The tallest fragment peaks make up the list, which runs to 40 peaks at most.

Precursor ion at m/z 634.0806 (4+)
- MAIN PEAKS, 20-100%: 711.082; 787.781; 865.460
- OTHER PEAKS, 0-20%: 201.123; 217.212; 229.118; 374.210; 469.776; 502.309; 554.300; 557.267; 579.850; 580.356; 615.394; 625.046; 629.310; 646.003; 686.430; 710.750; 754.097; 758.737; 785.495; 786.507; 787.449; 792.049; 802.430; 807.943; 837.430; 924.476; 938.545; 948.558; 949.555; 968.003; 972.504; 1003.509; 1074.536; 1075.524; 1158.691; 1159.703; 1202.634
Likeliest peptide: ADIDLASGSSAVEGKGHPPTQILNR
Confidence in the match: uncertain, 60%
Fragment matches:
938.545 y8
469.776 y8^2
924.476 y18^2
968.003 y19^2
1003.509 y20^2

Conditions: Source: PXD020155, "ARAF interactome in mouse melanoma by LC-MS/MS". Organism of origin: Mus musculus. Recorded for this sample: strain: NRAS-mutated mouse melanoma cells; material: cultured melanoma cells; medium: HAM F-12 with 10% fetal bovine serum; extract: anti-ARAF immunoprecipitation, on-bead tryptic digest. The proteins were cleaved with trypsin. The measurements used Q Exactive HF-X as the mass spectrometer and HCD for fragmentation.